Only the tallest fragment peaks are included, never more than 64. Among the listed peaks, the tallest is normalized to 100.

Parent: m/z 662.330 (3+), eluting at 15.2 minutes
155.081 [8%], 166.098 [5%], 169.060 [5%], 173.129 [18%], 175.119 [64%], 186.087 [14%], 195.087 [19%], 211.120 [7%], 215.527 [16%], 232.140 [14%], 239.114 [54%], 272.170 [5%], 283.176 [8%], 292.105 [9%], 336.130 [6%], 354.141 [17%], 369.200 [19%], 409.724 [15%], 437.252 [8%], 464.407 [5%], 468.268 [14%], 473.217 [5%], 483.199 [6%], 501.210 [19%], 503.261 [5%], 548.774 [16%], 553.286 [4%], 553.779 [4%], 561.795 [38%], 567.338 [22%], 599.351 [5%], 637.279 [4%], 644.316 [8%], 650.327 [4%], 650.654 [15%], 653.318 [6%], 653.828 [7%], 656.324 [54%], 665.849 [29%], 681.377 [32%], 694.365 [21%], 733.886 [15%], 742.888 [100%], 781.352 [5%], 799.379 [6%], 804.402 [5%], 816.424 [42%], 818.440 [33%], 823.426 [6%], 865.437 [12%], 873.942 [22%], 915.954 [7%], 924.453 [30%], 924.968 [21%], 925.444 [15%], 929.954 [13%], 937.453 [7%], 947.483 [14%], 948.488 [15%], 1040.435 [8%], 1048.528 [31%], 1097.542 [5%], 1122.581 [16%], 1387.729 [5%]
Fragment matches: y1 +R at 175.119, y3 +GH at 369.200, y4 +V at 468.268, y5 +V at 567.338, y6 +N at 681.377, y7 +H at 818.440, y7(2+) at 409.724, y8 +E at 947.483, y9 +T at 1048.528, y12(2+) +PGK at 665.849, y13 +G at 1387.729, y13(2+) at 694.365, y14(2+) +P at 742.888, y15(2+) +F at 816.424, y16(2+) +D at 873.942, y17(2+) +T at 924.453, b2 +HT at 239.114, b3 +D at 354.141, b4 +F at 501.210, b9 at 937.453, y14-18(2+) at 733.886, y17-17(2+) at 915.954, b3-18 at 336.130, b4-18 at 483.199, b6-18 at 637.279, a2 at 211.120, a4 at 473.217, parent-18(3+) at 656.324, int. PG at 155.081, int. GH at 195.087, int. PGK at 283.176, int. PGPGK at 437.252, int. PGKTEH at 650.327, y8 isotope at 948.488
Suggested sequence: HTDFPGPGKTEHNVVGHR (0.99)
Mods: none
Chemical formula: C86H129N29O26
Calculated monoisotopic mass: 1983.9664 Da
Explained intensity: 71%
Cleavages seen: 14 of 17
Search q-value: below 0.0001
Taxon: Frankia alni
Precursor neutral mass: 1983.968 Da

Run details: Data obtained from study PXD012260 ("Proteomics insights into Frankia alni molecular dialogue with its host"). The material is from Frankia alni ACN14a. Experimental condition: strain: ACN14a. Proteins were proteolysed with trypsin. The mass spectrometer used for acquisition was Q Exactive.